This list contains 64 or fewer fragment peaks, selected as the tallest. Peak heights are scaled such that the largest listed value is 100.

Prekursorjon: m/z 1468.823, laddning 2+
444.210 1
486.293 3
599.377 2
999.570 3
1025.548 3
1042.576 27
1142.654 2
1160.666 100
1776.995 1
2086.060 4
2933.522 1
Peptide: TVILGTLLFMAVGAAVHYGVLHFNHKK
Reliability: 0.60
Explained peaks:
m/z 1142.654: b11-H2O+
m/z 1160.666: b11+
m/z 1776.995: y16+

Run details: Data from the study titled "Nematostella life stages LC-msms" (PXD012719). Source species: Nematostella vectensis. Digestion: trypsin. Instrument = Q Exactive. Note that fragments of known charge are reported as if singly charged.